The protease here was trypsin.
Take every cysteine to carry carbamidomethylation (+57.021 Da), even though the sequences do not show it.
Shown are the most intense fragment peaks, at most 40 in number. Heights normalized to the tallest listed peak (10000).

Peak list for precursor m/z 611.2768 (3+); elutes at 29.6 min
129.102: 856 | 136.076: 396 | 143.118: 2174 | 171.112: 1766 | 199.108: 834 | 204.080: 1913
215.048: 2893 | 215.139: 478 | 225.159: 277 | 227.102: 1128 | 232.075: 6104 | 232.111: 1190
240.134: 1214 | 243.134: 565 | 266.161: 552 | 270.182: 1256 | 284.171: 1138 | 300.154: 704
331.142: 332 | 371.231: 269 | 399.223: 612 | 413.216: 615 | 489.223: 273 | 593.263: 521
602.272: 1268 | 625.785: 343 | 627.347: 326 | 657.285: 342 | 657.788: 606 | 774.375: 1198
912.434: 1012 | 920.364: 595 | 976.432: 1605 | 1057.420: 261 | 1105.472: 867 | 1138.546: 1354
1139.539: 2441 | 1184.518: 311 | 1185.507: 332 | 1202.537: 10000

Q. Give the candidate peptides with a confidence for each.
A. ACVGLEPESDM[Oxidation]TLEHK 0.99

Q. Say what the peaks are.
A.
mz,ion
284.171,y2 +HK
413.216,y3 +E
627.347,y5 +TL
774.375,y6 +M[Oxidation]
976.432,y8 +SD
1105.472,y9 +E
1202.537,y10 +P
232.075,b2 +AC
331.142,b3 +V
129.102,y1-H2O
266.161,y2-H2O
1184.518,y10-H2O
1185.507,y10-NH3
593.263,y10-NH3++
657.285,y11-H2O++
657.788,y11-NH3++
204.080,a2
143.118,int. GL-CO
171.112,int. GL
199.108,int. EP-CO
215.139,int. TL
227.102,int. EP
243.134,int. LE
270.182,int. VGL
300.154,int. GLE
399.223,int. VGLE

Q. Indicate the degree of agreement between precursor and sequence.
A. By calculation the m/z is 611.2782, which means an error of -2.3 ppm.